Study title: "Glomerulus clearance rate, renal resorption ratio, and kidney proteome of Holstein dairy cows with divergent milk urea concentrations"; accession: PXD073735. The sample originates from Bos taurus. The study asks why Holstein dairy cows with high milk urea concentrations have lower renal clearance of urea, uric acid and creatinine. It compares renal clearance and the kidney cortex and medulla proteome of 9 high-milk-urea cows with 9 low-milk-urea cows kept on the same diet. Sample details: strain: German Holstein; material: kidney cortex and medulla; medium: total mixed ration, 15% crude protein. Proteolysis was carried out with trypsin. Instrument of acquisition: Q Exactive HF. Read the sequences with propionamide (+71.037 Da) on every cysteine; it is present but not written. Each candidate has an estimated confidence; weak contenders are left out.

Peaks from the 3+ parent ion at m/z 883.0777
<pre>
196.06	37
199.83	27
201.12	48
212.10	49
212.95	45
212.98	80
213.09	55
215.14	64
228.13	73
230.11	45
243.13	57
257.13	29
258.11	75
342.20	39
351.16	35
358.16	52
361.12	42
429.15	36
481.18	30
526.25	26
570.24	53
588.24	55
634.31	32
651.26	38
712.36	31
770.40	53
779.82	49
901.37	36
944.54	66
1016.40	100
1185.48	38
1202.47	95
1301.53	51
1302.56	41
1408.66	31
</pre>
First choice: QVCADPSEDWVQEYIIDLELNP (fairly confident)
PTMs: only the fixed ones; Formula: C117H175N27O41S; Monoisotopic mass: 2646.2159 Da; Precursor mass error: -1.8 ppm; Cleavages seen: 7 of 21; Protein's organism: Bos taurus; Measured neutral mass: 2646.211 Da; Order not fixed by the main ion series: Q1-V2, C3-D5, P6-E8, Q12-L20, N21-P22
Matched peaks:
<pre>
196.06	37 <n/a>
199.83	27 <n/a>
201.12	48 <n/a>
212.10	49 <y2-H2O+>
212.95	45 <n/a>
212.98	80 <n/a>
213.09	55 <y2-NH3+>
215.14	64 <n/a>
228.13	73 <b2+>
230.11	45 <y2+>
243.13	57 <n/a>
257.13	29 <n/a>
258.11	75 <n/a>
342.20	39 <int. IID>
351.16	35 <n/a>
358.16	52 <int. DLE>
361.12	42 <int. CAD>
429.15	36 <n/a>
481.18	30 <n/a>
526.25	26 <n/a>
570.24	53 <b5-H2O+>
588.24	55 <b5+>
634.31	32 <n/a>
651.26	38 <n/a>
712.36	31 <n/a>
770.40	53 <n/a>
779.82	49 <n/a>
901.37	36 <b8+>
944.54	66 <n/a>
1016.40	100 <b9+>
1185.48	38 <n/a>
1202.47	95 <b10+>
1301.53	51 <b11+>
1302.56	41 <n/a>
1408.66	31 <n/a>
</pre>